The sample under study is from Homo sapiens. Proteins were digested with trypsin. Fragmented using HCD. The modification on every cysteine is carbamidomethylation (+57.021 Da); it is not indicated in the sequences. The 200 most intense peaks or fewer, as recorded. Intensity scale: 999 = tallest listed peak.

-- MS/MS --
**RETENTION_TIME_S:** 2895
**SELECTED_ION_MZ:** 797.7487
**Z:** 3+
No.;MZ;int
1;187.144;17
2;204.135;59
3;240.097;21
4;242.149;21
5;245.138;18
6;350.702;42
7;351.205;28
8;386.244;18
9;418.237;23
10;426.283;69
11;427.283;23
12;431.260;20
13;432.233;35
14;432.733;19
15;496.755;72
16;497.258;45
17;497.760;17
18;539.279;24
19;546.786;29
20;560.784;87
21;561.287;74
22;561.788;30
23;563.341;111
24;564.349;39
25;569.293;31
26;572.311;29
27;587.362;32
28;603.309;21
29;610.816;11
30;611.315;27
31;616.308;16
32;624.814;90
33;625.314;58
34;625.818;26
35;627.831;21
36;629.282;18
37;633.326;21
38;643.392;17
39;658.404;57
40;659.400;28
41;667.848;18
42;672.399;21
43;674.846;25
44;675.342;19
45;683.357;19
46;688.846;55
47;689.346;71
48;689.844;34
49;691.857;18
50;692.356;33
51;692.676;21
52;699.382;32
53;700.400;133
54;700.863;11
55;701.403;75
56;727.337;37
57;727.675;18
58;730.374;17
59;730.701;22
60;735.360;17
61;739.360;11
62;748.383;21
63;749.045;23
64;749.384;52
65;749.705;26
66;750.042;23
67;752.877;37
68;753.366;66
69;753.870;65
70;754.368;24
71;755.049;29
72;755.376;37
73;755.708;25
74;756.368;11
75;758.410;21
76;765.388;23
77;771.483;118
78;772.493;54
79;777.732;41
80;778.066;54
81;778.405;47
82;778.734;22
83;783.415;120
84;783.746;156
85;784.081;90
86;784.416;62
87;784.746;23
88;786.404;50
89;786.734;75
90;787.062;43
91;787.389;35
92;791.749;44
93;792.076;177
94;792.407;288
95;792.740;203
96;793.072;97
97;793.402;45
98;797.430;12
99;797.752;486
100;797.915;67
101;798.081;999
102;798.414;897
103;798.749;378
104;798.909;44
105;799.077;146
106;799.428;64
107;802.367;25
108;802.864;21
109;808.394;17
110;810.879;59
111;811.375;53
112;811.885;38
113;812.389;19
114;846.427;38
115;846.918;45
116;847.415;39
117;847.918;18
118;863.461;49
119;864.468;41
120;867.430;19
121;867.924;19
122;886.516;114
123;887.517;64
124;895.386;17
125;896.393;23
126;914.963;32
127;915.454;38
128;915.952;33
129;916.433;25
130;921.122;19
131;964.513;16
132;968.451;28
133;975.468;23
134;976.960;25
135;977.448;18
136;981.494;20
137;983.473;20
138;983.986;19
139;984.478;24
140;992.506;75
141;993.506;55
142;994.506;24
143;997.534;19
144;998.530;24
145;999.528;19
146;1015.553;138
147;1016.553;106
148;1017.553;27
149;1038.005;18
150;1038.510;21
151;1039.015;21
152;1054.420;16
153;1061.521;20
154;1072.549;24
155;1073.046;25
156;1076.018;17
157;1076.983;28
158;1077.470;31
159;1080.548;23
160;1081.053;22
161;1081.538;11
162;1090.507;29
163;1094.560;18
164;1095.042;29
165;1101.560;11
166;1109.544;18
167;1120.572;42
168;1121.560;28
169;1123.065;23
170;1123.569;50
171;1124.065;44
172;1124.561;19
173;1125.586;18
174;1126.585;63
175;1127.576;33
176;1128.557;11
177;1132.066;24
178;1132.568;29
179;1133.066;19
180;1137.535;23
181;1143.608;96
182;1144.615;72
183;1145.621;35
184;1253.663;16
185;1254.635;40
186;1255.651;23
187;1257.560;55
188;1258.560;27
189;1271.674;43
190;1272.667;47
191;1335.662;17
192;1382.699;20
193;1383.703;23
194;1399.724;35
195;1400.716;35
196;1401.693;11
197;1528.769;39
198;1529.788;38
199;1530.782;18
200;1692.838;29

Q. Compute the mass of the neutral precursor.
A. Take the m/z, subtract 1.00728, multiply what remains by 3, and you get 2390.224 Da.

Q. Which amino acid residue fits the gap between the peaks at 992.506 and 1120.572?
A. Subtraction gives 128.066, which matches the residue mass of glutamine (Q) (128.059).

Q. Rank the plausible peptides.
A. [Carbamyl]-LLRHHYEQQQEDLARNLGK
Match confidence: 99%

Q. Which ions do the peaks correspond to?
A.
y2	204.135
b5 2+	350.702
b5 2+ isotope	351.205
y7 2+	386.244
b3	426.283
b3 isotope	427.283
y4	431.260
b6 2+	432.233
b6 2+ isotope	432.733
b7 2+	496.755
b7 2+ isotope	497.258
b7 2+ 2nd isotope	497.760
b8 2+	560.784
b8 2+ isotope	561.287
b8 2+ 2nd isotope	561.788
b4	563.341
b4 isotope	564.349
y10 2+	572.311
y5	587.362
b9-NH3 2+	616.308
b9 2+	624.814
b9 2+ isotope	625.314
b9 2+ 2nd isotope	625.818
y11-NH3 2+	627.831
y6	658.404
b10 2+	688.846
b10 2+ isotope	689.346
b10 2+ 2nd isotope	689.844
y12-NH3 2+	691.857
b5	700.400
b5 isotope	701.403
b11 2+	753.366
b11 2+ isotope	753.870
b11 2+ 2nd isotope	754.368
y13-NH3 2+	756.368
y7	771.483
y7 isotope	772.493
precursor-H2O 3+	791.749
precursor-NH3 3+	792.076
precursor-NH3 3+ isotope	792.407
precursor-NH3 3+ 2nd isotope	792.740
precursor-NH3 3+ 3rd isotope	793.072
precursor 3+	797.752
precursor 3+ isotope	798.081
precursor 3+ 2nd isotope	798.414
precursor 3+ 3rd isotope	798.749
b12-NH3 2+	802.367
b12-NH3 2+ isotope	802.864
b12 2+	810.879
b12 2+ isotope	811.375
y14 2+	846.427
b6	863.461
b6 isotope	864.468
b13 2+	867.430
b13 2+ isotope	867.924
y8	886.516
y8 isotope	887.517
y15 2+	914.963
a7	964.513
b7-NH3	975.468
y16 2+	983.473
b7	992.506
b7 isotope	993.506
b7 2nd isotope	994.506
y9-H2O	997.534
y9-NH3	998.530
y9-NH3 isotope	999.528
y9	1015.553
y9 isotope	1016.553
y9 2nd isotope	1017.553
b16 2+	1038.005
b16 2+ isotope	1038.510
b16 2+ 2nd isotope	1039.015
y17 2+	1061.521
b17 2+	1094.560
y18-NH3 2+	1109.544
b8	1120.572
b18 2+	1123.065
b18 2+ isotope	1123.569
b18 2+ 2nd isotope	1124.065
b18 2+ 3rd isotope	1124.561
y10-H2O	1125.586
y10-NH3	1126.585
y10	1143.608
y10 isotope	1144.615
y10 2nd isotope	1145.621
y11-H2O	1253.663
y11-NH3	1254.635
y11	1271.674
y11 isotope	1272.667
y12-NH3	1382.699
y12-NH3 isotope	1383.703
y12	1399.724
y12 isotope	1400.716
y13	1528.769

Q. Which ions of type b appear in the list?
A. b3, b4, b5, b6, b7, b8, b9, b10, b11, b12, b13, b16, b17 and b18.

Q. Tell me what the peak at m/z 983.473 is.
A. m/z 983.473 is assigned as y16 2+, that is, the last 16 residues (HHYEQQQEDLARNLGK), charge 2+.